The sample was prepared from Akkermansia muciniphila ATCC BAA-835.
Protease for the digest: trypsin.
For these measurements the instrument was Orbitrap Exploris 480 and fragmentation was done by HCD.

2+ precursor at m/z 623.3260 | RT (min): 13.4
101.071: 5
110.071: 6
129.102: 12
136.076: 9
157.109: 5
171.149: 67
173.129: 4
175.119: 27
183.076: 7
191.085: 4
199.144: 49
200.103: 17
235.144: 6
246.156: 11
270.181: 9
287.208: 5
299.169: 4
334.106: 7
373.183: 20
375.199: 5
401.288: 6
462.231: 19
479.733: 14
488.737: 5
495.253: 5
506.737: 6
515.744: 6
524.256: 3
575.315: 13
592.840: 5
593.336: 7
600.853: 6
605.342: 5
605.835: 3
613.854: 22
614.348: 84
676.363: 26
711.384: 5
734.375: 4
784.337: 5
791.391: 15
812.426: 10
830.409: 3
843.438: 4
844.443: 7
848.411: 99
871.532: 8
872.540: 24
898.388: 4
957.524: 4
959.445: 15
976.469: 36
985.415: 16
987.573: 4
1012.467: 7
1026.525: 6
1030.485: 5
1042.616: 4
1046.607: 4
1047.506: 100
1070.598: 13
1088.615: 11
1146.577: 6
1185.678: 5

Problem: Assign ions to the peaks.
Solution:
175.119	y1
246.156	y2
375.199	y3
462.231	y4
575.315	y5
676.363	y6
791.391	y7
848.411	y8
976.469	y9
488.737	y9^2+
1047.506	y10
524.256	y10^2+
1146.577	y11
199.144	b2
270.181	b3
157.109	y1-H2O
959.445	y9-NH3
479.733	y9-H2O^2+
1030.485	y10-NH3
515.744	y10-NH3^2+
171.149	a2
200.103	internal AQ
299.169	internal VAQ
101.071	Imm-Q

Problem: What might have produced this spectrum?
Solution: VVAQGDTLSEAR (confidence 0.99)

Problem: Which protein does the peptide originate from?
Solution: Phosphoribosylamine--glycine ligase (purD, B2UN65), residues 380 to 391.

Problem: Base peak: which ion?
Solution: The ion y10 accounts for m/z 1047.506: the last 10 residues (AQGDTLSEAR), charge 1+.

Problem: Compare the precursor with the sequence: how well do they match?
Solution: By calculation the m/z is 623.3253, which means an error of +1.1 ppm.

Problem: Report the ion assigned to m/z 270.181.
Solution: m/z 270.181 = b3; the first 3 residues (VVA), charge 1+.